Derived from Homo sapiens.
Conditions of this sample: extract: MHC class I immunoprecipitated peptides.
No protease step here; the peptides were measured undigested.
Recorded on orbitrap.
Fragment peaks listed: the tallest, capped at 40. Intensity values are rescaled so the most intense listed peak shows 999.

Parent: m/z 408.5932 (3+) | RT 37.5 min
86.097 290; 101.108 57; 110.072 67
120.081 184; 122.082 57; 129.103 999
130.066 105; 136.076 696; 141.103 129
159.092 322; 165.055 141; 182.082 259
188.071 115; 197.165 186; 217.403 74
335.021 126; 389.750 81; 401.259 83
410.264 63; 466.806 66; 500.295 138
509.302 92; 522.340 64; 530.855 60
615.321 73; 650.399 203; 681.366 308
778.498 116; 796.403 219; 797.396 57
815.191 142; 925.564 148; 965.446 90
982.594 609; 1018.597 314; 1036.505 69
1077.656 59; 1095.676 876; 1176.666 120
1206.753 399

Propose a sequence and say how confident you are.
KLGFKIRKAY
Probability correct: 99%
Alternative assignments: -

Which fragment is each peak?
1095.676  y9
136.076  imm. Y
982.594  y8
86.097  imm. L/I
182.082  y1
650.399  y5
120.081  imm. F
925.564  y7
141.103  b3-H2O²⁺
778.498  y6
389.750  y6²⁺
101.108  a1

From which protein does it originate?
Zinc finger CCCH domain-containing protein 7A (ZC3H7A, Q8IWR0), residues 169 to 178.

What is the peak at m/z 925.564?
The peak at m/z 925.564 comes from y7, that is, the last 7 residues (FKIRKAY), charge 1+.

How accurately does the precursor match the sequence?
Theory gives m/z 408.5923; the error is then +2.2 ppm.

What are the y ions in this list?
y1, y5, y6, y7, y8 and y9.